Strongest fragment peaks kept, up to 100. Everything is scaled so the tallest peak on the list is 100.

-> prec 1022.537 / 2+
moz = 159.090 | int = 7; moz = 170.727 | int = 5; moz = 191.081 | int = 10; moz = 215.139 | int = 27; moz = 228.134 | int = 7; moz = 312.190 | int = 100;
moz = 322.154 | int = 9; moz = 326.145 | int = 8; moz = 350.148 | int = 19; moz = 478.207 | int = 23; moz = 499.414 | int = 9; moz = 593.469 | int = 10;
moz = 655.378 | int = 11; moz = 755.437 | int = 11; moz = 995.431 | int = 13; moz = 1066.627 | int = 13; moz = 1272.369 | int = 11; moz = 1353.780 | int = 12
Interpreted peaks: {"215.139": "y2 +PV", "312.190": "y3 +P", "655.378": "y7", "1066.627": "y11", "1353.780": "y14 +GMV", "350.148": "b2 +YW", "478.207": "b3 +Q", "322.154": "a2", "228.134": "QV internal", "159.090": "immonium W"}
Proposed peptide: YWQVNGMVGQLLSAGKPPV 0.90
Mods: none
Elemental formula: C94H146N24O25S
Calculated mass: 2043.0612 Da
Bonds covered: 7 of 18
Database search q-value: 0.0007
Protein's organism: Arabidopsis thaliana
Order not shown by the fragments: Y1-W2, V4-N5, G6-V8, G9-L12, S13-K16, P18-V19

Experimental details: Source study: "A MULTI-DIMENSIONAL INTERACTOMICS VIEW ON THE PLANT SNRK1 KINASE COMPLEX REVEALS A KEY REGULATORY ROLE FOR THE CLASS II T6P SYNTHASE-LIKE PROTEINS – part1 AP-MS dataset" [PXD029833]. Organism: Arabidopsis thaliana. The proteins underwent trypsin digestion.